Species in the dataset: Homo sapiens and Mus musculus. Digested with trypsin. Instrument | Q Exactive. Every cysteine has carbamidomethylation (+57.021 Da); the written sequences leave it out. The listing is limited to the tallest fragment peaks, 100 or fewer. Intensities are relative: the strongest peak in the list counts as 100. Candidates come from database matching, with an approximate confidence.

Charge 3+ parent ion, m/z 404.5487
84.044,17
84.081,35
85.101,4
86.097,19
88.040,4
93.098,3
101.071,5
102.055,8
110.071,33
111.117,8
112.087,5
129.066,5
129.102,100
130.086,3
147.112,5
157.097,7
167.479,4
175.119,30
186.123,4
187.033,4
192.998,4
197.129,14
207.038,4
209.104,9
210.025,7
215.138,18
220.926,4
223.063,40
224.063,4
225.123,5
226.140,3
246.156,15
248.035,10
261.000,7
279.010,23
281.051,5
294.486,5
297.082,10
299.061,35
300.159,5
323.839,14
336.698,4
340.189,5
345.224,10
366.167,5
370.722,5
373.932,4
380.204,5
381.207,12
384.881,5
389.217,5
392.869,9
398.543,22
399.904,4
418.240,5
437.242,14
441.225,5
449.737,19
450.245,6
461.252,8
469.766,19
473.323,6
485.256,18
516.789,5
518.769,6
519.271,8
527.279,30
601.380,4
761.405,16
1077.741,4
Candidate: ELAHCQKVAR (99%)
Mods: only the fixed ones
Molecular formula: C50H86N18O15S
Calculated monoisotopic mass: 1210.6241 Da
Precursor error: +0.2 ppm
Explained intensity: 39%
Bonds covered: 8 of 9
Protein match: DNA-directed RNA polymerase, mitochondrial (POLRMT, O00411)
Location: 761-770
Species: Homo sapiens
Precursor neutral mass: 1210.624 Da
Stretches of unproven order: E1-L2
What each peak is:
mz,ion
84.044,imm(E-H2O)
84.081,imm(K-NH3)
86.097,imm(L/I)
101.071,imm(Q)
102.055,a1
110.071,imm(H)
112.087,imm(R-NH3)
175.119,y1
215.138,a2
225.123,b2-H2O
246.156,y2
300.159,y7³⁺
323.839,y8³⁺
345.224,y3
381.207,y6²⁺
398.543,prec-H2O³⁺
441.225,y7-NH3²⁺
449.737,y7²⁺
473.323,y4
485.256,y8²⁺
601.380,y5
761.405,y6